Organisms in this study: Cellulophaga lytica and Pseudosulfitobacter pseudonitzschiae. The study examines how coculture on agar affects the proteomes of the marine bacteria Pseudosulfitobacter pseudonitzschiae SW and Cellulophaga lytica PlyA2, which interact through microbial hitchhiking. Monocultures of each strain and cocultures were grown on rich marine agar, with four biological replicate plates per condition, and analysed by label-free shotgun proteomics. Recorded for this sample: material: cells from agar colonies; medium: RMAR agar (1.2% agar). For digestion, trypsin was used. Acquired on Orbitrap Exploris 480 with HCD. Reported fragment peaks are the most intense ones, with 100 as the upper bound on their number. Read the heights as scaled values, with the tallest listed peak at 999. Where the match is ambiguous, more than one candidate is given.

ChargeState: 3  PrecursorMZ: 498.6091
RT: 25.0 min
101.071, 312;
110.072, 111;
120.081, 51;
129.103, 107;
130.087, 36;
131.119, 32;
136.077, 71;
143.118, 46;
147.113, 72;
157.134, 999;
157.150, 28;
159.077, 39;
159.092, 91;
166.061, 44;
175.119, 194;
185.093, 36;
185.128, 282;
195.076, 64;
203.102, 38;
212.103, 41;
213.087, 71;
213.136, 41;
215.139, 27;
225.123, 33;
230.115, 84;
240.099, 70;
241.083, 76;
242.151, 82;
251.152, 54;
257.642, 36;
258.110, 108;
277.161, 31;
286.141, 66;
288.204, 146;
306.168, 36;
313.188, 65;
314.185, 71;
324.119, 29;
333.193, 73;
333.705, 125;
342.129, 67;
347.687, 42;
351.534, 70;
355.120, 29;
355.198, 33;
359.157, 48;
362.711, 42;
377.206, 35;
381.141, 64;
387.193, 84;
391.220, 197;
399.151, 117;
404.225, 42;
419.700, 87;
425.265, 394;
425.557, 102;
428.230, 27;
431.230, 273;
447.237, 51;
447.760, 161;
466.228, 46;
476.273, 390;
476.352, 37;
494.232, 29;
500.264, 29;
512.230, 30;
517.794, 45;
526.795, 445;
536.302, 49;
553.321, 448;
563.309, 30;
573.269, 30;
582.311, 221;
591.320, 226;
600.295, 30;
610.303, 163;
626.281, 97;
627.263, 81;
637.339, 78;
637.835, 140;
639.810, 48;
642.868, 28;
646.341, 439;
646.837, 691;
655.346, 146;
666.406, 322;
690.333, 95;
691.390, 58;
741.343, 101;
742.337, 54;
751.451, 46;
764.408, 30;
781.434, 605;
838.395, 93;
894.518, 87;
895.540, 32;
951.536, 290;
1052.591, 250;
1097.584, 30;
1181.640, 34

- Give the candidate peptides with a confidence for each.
  ALQETGLDIQHIR, probability 99%

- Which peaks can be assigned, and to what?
  y1 175.119, y2 288.204, y3 425.265, y3(2+) 213.136, y4 553.321, y4(2+) 277.161, y5 666.406, y5(2+) 333.705, y6 781.434, y6(2+) 391.220, y7 894.518, y7(2+) 447.760, y8 951.536, y8(2+) 476.273, y9 1052.591, y9(2+) 526.795, y10 1181.640, y10(2+) 591.320, y11(2+) 655.346, b2 185.128, b3 313.188, b6 600.295, y4-NH3 536.302, y6-NH3 764.408, y9-H2O(2+) 517.794, y10-H2O(2+) 582.311, y11-H2O(2+) 646.341, y11-NH3(2+) 646.837, a2 157.134, internal-TG 159.077, internal-QE-CO 230.115, internal-QE-H2O 240.099, internal-LQ 242.151, internal-HI 251.152, internal-QE 258.110, internal-GLD 286.141, internal-QET 359.157, imm(Q) 101.071, imm(H) 110.072